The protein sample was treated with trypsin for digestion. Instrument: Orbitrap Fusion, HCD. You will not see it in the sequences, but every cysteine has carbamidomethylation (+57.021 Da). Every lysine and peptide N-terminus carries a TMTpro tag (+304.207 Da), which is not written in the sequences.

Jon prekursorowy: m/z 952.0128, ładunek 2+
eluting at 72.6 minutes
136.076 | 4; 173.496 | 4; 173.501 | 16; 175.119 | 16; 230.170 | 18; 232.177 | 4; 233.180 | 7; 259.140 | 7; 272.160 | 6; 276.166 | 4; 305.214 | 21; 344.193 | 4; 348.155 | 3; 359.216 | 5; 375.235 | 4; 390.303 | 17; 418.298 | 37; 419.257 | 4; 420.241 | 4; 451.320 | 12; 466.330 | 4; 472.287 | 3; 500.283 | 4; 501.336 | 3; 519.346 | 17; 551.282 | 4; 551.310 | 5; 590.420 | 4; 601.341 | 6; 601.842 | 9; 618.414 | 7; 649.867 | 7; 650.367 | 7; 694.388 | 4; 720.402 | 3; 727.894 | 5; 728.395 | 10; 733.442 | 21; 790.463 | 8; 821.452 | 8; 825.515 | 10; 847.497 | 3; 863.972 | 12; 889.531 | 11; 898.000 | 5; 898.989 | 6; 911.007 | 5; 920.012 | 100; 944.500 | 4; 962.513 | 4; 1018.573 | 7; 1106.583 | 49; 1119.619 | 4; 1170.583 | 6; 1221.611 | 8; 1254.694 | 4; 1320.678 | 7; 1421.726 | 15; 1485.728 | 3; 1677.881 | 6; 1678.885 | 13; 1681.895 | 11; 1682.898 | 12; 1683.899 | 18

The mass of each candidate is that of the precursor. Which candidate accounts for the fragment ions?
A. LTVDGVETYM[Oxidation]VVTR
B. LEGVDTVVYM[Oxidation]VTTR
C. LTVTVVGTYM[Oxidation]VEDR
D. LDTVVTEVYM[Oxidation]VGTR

Answer: A

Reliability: 99%
Peak assignments: imm(Y) (136.076) | y1 (175.119) | y2-NH3 (259.140) | y2 (276.166) | intact tag (305.214) | y3 (375.235) | a1 (390.303) | b1 (418.298) | b2-H2O (501.336) | b2 (519.346) | a3 (590.420) | b3 (618.414) | y6-CH4SO (720.402) | b4 (733.442) | b5 (790.463) | y7-CH4SO (821.452) | b6 (889.531) | prec-CH4SO 2+ (920.012) | b7 (1018.573) | y10-CH4SO (1106.583) | b8 (1119.619) | y10 (1170.583) | y11-CH4SO (1221.611) | y12-CH4SO (1320.678) | y13-CH4SO (1421.726) | y13 (1485.728)